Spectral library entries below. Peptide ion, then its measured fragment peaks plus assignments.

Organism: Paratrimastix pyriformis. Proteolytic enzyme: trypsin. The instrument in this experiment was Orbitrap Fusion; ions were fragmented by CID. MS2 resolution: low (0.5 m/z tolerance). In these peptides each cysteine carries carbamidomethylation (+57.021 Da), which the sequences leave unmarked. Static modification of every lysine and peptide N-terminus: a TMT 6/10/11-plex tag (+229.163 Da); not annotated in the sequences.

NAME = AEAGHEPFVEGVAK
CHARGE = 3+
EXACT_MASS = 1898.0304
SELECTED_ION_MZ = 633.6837
'230.24': 136
'345.28': 539
'348.28': 113 = b5++
'376.30': 325 = y1
'398.53': 157
'412.92': 323 = b6++
'447.30': 882 = y2
'455.30': 123
'461.23': 121 = b7++
'473.20': 154 = a3
'520.80': 169
'526.24': 310
'534.88': 609 = b8++
'538.39': 697 = y8++
'546.36': 236 = y3
'570.23': 196
'584.34': 957 = b9++
'601.71': 439
'603.30': 771 = y4
'611.54': 184
'624.96': 222
'628.09': 227
'639.33': 237
'648.78': 587 = b10++
'677.34': 596 = b11++ or b5-H2O
'695.41': 242 = b5
'712.81': 264
'726.98': 794 = b12++
'732.43': 578 = y5
'762.50': 388 = b13++
'824.53': 1000 = b6
'831.50': 270 = y6
'869.49': 232
'922.52': 694
'1021.69': 119
'1037.57': 297
'1075.92': 191
'1110.50': 119
'1111.75': 211
'1112.85': 171
How sure: confident

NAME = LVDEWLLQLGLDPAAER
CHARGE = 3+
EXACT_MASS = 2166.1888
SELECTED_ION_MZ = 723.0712
'242.26': 76
'355.20': 51
'376.33': 457
'489.34': 345
'493.25': 360 = b6++
'543.32': 406 = y5
'544.30': 89 = y5 M+1
'549.79': 600 = b7++
'550.48': 64
'591.74': 68 = y11++
'602.50': 95
'613.86': 412 = b8++
'629.35': 82
'658.20': 479 = y6
'659.11': 64 = y6 M+1
'670.49': 968 = b9++
'698.88': 716 = b10++
'699.99': 56
'711.36': 47
'714.04': 57
'717.42': 125 = parent-H2O+++
'755.52': 388 = b11++
'771.41': 253 = y7
'772.45': 51 = y7 M+1
'816.63': 58
'828.51': 1000 = y8
'830.08': 49
'843.59': 98
'872.33': 64 = b5
'932.77': 56 = b15++
'941.45': 121 = y9
'942.25': 52
'956.61': 167
'957.73': 69
'985.50': 285 = b6
'997.29': 49 = b16++
'1069.75': 320 = y10
'1070.73': 143 = y10 M+1
'1098.65': 84 = b7
'1226.82': 50 = b8
How sure: confident

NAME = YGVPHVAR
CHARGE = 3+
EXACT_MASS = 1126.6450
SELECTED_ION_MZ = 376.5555
'110.09': 29 = imm H
'166.09': 21
'175.19': 62 = y1
'207.24': 63
'230.29': 19
'235.22': 103
'241.76': 153 = y4++
'246.37': 180 = y2
'261.20': 26
'281.30': 39
'290.24': 1000 = y5++
'291.05': 53
'323.86': 19
'328.12': 26
'345.34': 586 = y3
'346.34': 36
'359.10': 16
'360.34': 14
'367.52': 22
'370.46': 48
'391.68': 19
'392.33': 261 = b5++
'393.29': 22
'441.77': 51 = b6++
'450.27': 239 = b2
'451.23': 20 = b2 M+1
'477.22': 35 = b7++
'482.29': 328 = y4
'483.32': 38 = y4 M+1
'486.03': 52
'487.16': 29
'492.30': 13
'521.35': 101 = a3
'548.31': 23
'549.32': 979 = b3
'550.45': 66 = b3 M+1
'577.32': 22
'579.26': 171 = y5
'580.30': 34 = y5 M+1
'646.29': 52 = b4
How sure: confident